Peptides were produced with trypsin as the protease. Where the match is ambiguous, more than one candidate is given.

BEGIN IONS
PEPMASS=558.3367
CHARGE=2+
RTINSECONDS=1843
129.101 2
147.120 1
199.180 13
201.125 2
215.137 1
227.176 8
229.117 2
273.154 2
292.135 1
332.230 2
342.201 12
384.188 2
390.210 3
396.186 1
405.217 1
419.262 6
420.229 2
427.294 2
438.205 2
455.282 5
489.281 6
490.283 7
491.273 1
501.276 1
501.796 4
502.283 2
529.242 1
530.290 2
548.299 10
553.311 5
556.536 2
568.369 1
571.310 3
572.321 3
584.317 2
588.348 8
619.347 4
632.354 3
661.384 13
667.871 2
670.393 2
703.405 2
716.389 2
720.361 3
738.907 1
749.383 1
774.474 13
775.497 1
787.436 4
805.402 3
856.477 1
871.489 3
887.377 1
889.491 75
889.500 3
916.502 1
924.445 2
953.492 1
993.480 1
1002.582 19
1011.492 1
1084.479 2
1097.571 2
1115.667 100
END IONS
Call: ILDLIESGKK
Confidence: firm
Bond coverage: 7 of 9; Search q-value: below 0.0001; Order not fixed by the main ion series: G8-K10
Peaks accounted for: 332.230 [y3], 419.262 [y4], 548.299 [y5], 661.384 [y6], 774.474 [y7], 889.500 [y8], 1002.582 [y9], 501.796 [y9 2+], 227.176 [b2], 342.201 [b3], 455.282 [b4], 568.369 [b5], 129.101 [y1-H2O], 530.290 [y5-H2O], 871.489 [y8-H2O], 199.180 [a2], 427.294 [a4], 1115.667 [precursor], 273.154 [internal-SGK]